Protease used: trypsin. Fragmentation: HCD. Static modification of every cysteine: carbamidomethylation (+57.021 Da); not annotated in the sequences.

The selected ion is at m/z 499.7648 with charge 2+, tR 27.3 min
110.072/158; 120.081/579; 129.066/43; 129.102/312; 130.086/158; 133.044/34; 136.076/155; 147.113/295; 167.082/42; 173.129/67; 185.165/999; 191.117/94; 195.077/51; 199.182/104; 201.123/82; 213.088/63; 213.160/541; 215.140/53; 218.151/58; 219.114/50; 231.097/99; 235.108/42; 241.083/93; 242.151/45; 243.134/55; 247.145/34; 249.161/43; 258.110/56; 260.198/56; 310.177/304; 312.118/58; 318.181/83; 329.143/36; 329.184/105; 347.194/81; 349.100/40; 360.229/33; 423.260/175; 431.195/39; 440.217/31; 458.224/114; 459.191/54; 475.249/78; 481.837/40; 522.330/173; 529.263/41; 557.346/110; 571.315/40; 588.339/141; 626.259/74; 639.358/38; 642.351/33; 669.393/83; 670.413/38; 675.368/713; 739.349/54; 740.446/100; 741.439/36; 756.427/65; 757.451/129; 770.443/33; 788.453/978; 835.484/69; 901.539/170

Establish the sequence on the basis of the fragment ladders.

Precursor at m/z 499.7648 and 2+, hence neutral mass 997.515 Da.

y ladder, read from the C-terminal end, beginning with water plus a proton (19.018):
y1 147.113: +128.095 = K
y2 310.177: +163.064 = Y
y3 423.260: +113.083 = L/I
y4 522.330: +99.070 = V
y5 669.393: +147.063 = F
Mass difference, last y ion to MH+: 329.13 = a stretch that the mass alone does not identify

Combined: [gap 329.13]FVLYK. These steps give only the mass of each gap. I and L are not distinguished.

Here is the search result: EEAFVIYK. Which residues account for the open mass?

329.13 = EEA (calculated 329.122)
Peptide mass: 997.512 Da (calculated).

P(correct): 99%
Peak assignments: F immonium at 120.081 | y1-H2O at 129.102 | y2 at 310.177 | y1 at 147.113 | y3 at 423.260 | y4 at 522.330 | y1-NH3 at 130.086 | Y immonium at 136.076 | a2 at 231.097 | b2-H2O at 241.083 | y5 at 669.393 | internal-AFV at 318.181 | b3-H2O at 312.118 | b4-H2O at 459.191 | internal-FVI at 360.229